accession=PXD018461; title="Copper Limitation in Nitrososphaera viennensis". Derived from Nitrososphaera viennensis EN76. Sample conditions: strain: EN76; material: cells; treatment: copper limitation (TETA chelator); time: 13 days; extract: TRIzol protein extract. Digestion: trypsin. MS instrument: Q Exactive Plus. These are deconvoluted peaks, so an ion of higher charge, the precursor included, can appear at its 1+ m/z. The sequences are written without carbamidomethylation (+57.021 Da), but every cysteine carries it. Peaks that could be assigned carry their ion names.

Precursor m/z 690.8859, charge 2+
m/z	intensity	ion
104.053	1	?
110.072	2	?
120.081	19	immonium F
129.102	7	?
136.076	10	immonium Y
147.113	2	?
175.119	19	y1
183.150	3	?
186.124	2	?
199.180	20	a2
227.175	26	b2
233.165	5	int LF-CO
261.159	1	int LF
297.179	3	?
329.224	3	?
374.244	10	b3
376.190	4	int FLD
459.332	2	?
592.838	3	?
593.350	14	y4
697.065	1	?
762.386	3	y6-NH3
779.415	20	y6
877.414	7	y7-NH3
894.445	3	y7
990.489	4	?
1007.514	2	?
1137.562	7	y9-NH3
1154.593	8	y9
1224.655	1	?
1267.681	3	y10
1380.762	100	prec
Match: ILFLDADYVRR
P(correct): 99%
PTMs: none
Monoisotopic mass: 1379.7561 Da
Explained intensity: 89%
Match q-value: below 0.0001
Source protein: Putative aspartokinase (NVIE_021110, A0A060HLL3)
Protein positions: 376-386
Measured neutral mass: 1379.757 Da